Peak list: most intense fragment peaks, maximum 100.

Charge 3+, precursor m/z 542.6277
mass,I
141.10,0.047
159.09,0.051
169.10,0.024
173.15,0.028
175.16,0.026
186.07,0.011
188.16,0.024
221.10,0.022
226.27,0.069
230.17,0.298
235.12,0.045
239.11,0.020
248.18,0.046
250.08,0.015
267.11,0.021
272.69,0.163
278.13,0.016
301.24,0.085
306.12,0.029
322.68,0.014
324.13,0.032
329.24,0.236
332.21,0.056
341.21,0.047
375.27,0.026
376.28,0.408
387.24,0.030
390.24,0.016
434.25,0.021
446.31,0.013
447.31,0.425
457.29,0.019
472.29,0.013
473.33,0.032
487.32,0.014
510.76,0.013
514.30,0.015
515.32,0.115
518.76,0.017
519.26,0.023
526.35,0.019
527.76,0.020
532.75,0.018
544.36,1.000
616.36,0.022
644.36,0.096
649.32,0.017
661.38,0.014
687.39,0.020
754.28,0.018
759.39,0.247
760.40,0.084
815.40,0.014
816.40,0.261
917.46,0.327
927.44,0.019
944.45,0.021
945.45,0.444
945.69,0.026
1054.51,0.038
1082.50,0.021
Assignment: [TMT6plex]-VWEDGEHPAK[TMT6plex]
Assignment confidence: 0.99
Modifications: a TMT 6/10/11-plex tag on the N-terminus and a TMT 6/10/11-plex tag on K10
Elemental formula: C68[13C]8H114N16[15N]2O21
Calculated monoisotopic mass: 1624.8615 Da
Mass error: -0.1 ppm
Backbone bonds with an ion: 9 of 9
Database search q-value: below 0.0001
Protein: Pseudouridylate synthase 1 homolog (PUS1, Q9Y606)
Protein positions: 58-67
Protein's organism: Homo sapiens
Order not fixed by the main ion series: none
Peak assignments: 141.10 int. PA-CO | 159.09 imm(W) | 169.10 int. PA | 230.17 whole tag | 235.12 int. HP | 239.11 int. EH-CO | 267.11 int. EH | 272.69 y3(2+) | 301.24 a1 | 306.12 int. GEH-H2O | 324.13 int. GEH | 329.24 b1 | 341.21 y4(2+) | 376.28 y1 | 434.25 y6(2+) | 447.31 y2 | 487.32 a2 | 515.32 b2 | 526.35 y3-H2O | 532.75 b7-H2O(2+) | 544.36 y3 | 616.36 a3 | 644.36 b3 | 649.32 y9(2+) | 759.39 b4 | 816.40 b5 | 917.46 a6 | 927.44 b6-H2O | 945.45 b6 | 1054.51 a7 | 1082.50 b7

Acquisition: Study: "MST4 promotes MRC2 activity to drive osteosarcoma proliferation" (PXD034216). The sample material stems from Homo sapiens. Sample details: strain: SaOS-2; material: osteosarcoma cells; tmt mix: MST4 overexpression and empty vector control, three replicates each. Protein cleavage by trypsin. These are HCD spectra acquired on Orbitrap Fusion.